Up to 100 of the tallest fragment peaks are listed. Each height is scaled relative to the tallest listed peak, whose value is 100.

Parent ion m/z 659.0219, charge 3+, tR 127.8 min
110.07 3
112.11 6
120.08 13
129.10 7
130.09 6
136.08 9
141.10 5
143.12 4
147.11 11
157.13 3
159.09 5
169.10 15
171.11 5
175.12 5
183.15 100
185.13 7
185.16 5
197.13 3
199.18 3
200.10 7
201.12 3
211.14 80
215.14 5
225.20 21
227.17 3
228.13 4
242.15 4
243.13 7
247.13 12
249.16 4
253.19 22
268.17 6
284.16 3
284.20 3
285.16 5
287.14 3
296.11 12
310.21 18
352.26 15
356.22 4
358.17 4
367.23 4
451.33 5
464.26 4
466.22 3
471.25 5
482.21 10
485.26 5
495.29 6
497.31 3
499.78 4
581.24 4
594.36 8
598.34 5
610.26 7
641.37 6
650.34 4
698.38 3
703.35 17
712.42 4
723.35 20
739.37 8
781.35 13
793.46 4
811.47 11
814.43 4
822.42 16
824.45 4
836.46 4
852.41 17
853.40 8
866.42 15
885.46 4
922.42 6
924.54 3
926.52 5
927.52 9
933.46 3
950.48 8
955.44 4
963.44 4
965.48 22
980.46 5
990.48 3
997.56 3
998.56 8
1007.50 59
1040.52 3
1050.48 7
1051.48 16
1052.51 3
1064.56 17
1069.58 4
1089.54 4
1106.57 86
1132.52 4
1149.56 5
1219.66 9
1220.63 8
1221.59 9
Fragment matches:
m/z 147.11: y1
m/z 466.22: y4
m/z 581.24: y5
m/z 781.35: y7
m/z 852.41: y8
m/z 980.46: y9
m/z 1051.48: y10
m/z 1221.59: y12
m/z 703.35: y14²⁺
m/z 171.11: b2
m/z 284.20: b3
m/z 641.37: b7
m/z 811.47: b9
m/z 924.54: b10
m/z 129.10: y1-H2O
m/z 130.09: y1-NH3
m/z 963.44: y9-NH3
m/z 482.21: y9-NH3²⁺
m/z 793.46: b9-H2O
m/z 143.12: a2
What it could be: {"IGIASQALGIAQASLDC[Methylthio]AVK": 0.99}
Chemical formula: C84H147N23O27S2 | Calculated mass: 1974.0278 Da | Mass error: +8.1 ppm | Matched intensity: 16% | Bond coverage: 13 of 19 | Taxon: Rattus norvegicus | Precursor neutral mass: 1974.044 Da | Residues the ladder does not order: I1-G2, A4-Q6, S14-L15, C17-V19
Probably mixed in: ELIEIISGAAALD (2+), giving b2 243.13, y2 247.13, b3 356.22, b4 485.26, b5 598.34, b9 926.52, b10 997.56

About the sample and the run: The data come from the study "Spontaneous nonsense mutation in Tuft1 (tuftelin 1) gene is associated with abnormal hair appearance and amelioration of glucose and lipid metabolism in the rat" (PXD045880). Species of origin: Rattus norvegicus. Conditions of this sample: strain: BXH6 recombinant inbred; material: liver; genotype: wild type. The proteins had been digested by trypsin. Which instrument and fragmentation? Orbitrap Exploris 480 and HCD.